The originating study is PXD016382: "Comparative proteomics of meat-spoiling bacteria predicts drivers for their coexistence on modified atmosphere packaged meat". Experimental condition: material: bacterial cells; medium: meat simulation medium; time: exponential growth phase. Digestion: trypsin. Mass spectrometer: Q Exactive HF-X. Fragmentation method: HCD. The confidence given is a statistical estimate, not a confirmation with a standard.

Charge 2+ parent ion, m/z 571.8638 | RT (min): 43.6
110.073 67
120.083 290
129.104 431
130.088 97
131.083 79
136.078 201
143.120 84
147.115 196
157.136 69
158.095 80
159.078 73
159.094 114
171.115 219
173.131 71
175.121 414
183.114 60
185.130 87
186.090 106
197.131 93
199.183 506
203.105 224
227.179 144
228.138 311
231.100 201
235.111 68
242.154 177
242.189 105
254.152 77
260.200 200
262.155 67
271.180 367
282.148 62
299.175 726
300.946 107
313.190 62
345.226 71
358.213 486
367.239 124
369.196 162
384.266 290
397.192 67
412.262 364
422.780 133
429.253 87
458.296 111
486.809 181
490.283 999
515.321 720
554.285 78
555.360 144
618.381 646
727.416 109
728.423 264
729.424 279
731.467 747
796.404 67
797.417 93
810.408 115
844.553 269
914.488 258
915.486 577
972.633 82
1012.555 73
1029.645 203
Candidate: IGGALLKPAFR
Confidence: confident
Mods: none | Elemental formula: C54H91N15O12 | Precursor error: +13.9 ppm | Bonds covered: 8 of 10 | Order not shown by the fragments: P8-F10
Peak assignments:
120.083 imm F
143.120 a2
157.136 AL-CO internal
158.095 y1-NH3
171.115 b2
175.121 y1
185.130 AL internal
186.090 GGA internal
199.183 LL-CO internal
227.179 LL internal
228.138 b3
242.154 GAL internal
242.189 LK internal
271.180 a4
299.175 b4
367.239 b8-NH3 2+
384.266 a5
412.262 b5
422.780 y7 2+
458.296 y8 2+
486.809 y9 2+
490.283 y4
515.321 y10 2+
618.381 y5
731.467 y6
844.553 y7